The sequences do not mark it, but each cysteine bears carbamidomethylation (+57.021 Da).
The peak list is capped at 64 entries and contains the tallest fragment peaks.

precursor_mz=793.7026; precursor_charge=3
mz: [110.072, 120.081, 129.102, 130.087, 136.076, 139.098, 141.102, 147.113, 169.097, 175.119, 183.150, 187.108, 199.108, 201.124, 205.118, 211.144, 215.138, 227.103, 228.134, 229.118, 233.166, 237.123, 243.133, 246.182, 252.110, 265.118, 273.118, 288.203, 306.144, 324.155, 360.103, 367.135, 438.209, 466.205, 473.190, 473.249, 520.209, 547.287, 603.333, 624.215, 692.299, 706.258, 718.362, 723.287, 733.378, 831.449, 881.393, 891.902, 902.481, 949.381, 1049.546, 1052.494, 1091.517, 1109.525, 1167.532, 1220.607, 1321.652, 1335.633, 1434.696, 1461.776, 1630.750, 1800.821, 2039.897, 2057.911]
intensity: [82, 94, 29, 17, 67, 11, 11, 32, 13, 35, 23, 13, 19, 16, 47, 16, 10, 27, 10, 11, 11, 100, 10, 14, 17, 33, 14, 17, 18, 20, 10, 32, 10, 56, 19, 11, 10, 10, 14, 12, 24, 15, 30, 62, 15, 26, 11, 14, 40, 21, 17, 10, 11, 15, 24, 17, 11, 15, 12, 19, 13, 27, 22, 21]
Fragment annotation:
205.118: y_2
624.215: b_5
723.287: b_6
949.381: b_8
187.108: y_2-H2O
1052.494: y_19-H2O++
706.258: b_6-NH3
2057.911: b_18-H2O
306.144: internal-PEP-H2O
324.155: internal-PEP
367.135: internal-HND
466.205: internal-HNDV
110.072: immonium H
120.081: immonium F
Proposed sequence: CPHNDVPEPLFDVEHTTSVVS [60%]

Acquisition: The study covers Spodoptera frugiperda and Trichoplusia ni. Sample conditions: strain: Sf21; material: cells; extract: tryptic peptides, high pH reversed-phase prefractionated; method: MaxQuant Andromeda peak list, HCD FTMS. The digest was prepared with trypsin. Note that fragments of known charge are reported as if singly charged.